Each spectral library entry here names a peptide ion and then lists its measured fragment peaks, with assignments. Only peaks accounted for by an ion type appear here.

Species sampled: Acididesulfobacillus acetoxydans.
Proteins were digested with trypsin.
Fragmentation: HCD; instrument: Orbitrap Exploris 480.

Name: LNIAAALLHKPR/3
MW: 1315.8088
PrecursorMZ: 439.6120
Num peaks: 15
110.072 27 imm. H
175.121 34 y1+
200.140 20 a2+
228.135 90 b2+
272.175 31 y2+
327.205 19 int IAAA
400.271 26 y3+
453.290 78 y8++
488.809 100 y9++
537.328 64 y4+
545.353 38 y10++
602.376 42 y11++
650.411 34 y5+
763.496 25 y6+
905.576 35 y8+
Estimated confidence: firm, 99%

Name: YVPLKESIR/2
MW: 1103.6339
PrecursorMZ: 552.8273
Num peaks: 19
136.076 20 imm. Y
175.120 2 y1+
183.150 12 int PL-CO
211.145 6 int PL
235.145 37 a2+
263.141 7 b2+
316.691 3 y5++
339.240 1 int PLK
373.230 2 y6++
375.237 2 y3+
412.755 2 y7-H2O++
413.249 1 y7-NH3++
421.760 100 y7++
471.295 5 y8++
504.281 10 y4+
632.376 25 y5+
745.461 11 y6+
825.487 2 y7-NH3+
842.514 67 y7+
Estimated confidence: firm, 99%